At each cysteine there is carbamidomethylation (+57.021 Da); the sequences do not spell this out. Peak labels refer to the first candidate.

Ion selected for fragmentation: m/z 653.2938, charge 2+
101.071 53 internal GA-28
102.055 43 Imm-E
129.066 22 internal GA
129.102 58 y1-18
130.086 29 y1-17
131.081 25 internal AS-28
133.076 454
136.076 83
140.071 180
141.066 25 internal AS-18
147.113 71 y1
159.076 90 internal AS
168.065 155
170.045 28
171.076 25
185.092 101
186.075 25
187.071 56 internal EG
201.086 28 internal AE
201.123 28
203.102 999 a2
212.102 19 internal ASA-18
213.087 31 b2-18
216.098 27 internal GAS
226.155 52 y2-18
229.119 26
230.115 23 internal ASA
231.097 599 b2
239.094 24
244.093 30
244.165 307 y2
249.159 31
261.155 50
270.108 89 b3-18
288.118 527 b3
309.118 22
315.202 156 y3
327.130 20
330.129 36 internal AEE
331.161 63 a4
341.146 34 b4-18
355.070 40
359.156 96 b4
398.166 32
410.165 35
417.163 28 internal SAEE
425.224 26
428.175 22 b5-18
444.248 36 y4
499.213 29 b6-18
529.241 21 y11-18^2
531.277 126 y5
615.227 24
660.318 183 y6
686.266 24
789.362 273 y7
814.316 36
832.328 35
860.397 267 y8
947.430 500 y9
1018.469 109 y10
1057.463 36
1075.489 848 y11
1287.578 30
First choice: TEGASAEESEAPK, probability 99%
Modifications: none; Precursor mass error: -0.1 ppm; Matched intensity: 79%; Source protein: Brain acid soluble protein 1 homolog (basp1, Q1RM09); Measured neutral mass: 1304.573 Da; Order taken from the database: T1-E2

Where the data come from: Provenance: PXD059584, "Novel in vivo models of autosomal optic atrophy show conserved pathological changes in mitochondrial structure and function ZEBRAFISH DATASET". The origin of the sample is Danio rerio. Experimental condition: material: larval heads. Protease used: trypsin. Which instrument? Q Exactive. The software merged each recognised isotope cluster into one peak at charge 1.